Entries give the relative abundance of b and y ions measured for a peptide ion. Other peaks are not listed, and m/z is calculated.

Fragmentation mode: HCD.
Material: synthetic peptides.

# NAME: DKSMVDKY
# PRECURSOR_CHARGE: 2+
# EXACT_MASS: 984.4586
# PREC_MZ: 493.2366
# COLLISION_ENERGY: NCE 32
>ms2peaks
* [182.08, 34] y1
* [244.13, 100] b2
* [310.18, 45] y2
* [331.16, 19] b3
* [402.70, 2] b7++
* [425.20, 37] y3
* [435.72, 17] y7++
* [462.20, 12] b4
* [524.27, 19] y4
* [561.27, 18] b5
* [655.31, 15] y5
* [676.30, 14] b6
* [742.34, 50] y6
* [804.39, 6] b7
* [870.44, 1] y7

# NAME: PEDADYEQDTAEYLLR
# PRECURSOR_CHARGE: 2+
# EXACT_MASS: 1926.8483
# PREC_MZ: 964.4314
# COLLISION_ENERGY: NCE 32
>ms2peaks
* [175.12, 52] y1
* [227.10, 75] b2
* [288.20, 19] y2
* [342.13, 92] b3
* [401.29, 17] y3
* [413.17, 40] b4
* [528.19, 95] b5
* [564.35, 37] y4
* [691.26, 21] b6
* [693.39, 23] y5
* [865.48, 59] y7
* [980.50, 70] y8
* [1108.56, 90] y9
* [1237.61, 100] y10
* [1400.67, 77] y11
* [1515.70, 35] y12
* [1586.73, 29] y13
* [1701.76, 66] y14

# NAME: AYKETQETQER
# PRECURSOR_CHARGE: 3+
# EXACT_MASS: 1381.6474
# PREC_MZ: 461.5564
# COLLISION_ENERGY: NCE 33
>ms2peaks
* [175.12, 36] y1
* [235.11, 13] b2
* [267.14, 5] y4++
* [297.15, 5] b5++
* [304.16, 26] y2
* [361.18, 2] b6++
* [363.20, 4] b3
* [432.22, 52] y3
* [492.25, 12] b4
* [533.27, 100] y4
* [574.78, 40] y9++
* [593.29, 12] b5
* [656.31, 14] y10++
* [662.31, 80] y5
* [721.35, 9] b6
* [790.37, 9] y6
* [850.39, 3] b7
* [891.42, 21] y7
* [1020.46, 27] y8

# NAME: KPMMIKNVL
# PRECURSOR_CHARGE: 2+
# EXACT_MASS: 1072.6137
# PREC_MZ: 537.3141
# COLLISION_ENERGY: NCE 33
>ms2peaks
* [132.10, 62] y1
* [226.15, 42] b2
* [231.17, 36] y2
* [357.20, 24] b3
* [422.23, 55] b7++
* [471.77, 44] b8++
* [473.31, 43] y4
* [488.24, 25] b4
* [601.32, 100] b5
* [729.41, 63] b6
* [843.46, 25] b7
* [848.47, 20] y7
* [942.53, 15] b8
* [945.53, 42] y8